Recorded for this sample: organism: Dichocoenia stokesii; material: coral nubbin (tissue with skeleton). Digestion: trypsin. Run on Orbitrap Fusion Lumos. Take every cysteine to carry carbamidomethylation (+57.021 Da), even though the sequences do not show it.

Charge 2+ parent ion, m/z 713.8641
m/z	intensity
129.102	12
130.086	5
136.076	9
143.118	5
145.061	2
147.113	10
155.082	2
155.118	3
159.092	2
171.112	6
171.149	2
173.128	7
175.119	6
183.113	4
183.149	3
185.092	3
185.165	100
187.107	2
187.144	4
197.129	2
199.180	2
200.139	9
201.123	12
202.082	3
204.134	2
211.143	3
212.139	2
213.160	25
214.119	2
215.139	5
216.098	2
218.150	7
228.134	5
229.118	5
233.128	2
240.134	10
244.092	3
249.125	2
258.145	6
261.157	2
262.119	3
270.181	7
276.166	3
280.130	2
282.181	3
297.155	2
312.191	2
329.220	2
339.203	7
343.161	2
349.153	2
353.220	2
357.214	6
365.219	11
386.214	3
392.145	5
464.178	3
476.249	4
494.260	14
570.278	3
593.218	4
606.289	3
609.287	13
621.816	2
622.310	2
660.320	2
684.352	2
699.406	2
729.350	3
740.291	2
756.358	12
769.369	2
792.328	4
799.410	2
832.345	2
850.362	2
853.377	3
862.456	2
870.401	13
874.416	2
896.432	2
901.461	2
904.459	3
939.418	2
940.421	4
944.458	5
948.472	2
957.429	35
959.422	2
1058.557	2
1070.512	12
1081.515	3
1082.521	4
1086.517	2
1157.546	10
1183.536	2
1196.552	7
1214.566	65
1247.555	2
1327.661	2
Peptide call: VLGSLSNFDEFAK
Chance of being right: 50%
Alternatives: VIGSLSNFDEFAK 50%
Assignments for the leading candidate: 185.17 a2 | 1214.57 y11 | 957.43 y8 | 213.16 b2 | 494.26 y4 | 870.40 y7 | 609.29 y5 | 201.12 y2-NH3 | 756.36 y6 | 129.10 y1-H2O | 1070.51 y9 | 365.22 y3 | 1157.55 y10 | 240.13 internal LGS-H2O | 147.11 y1 | 200.14 y2-H2O | 218.15 y2 | 1196.55 y11-H2O | 339.20 b4-H2O | 270.18 b3 | 258.15 internal LGS | 357.21 b4 | 171.11 internal LG | 143.12 internal LG-CO | 392.15 internal FDE | 130.09 y1-NH3 | 476.25 y4-H2O | 464.18 internal SNFD | 202.08 internal SN | 570.28 y10-H2O++ | 853.38 y7-NH3 | 262.12 internal NF | 1327.66 y12 | 939.42 y8-H2O | 329.22 a4 | 349.15 internal SNF | 145.06 internal GS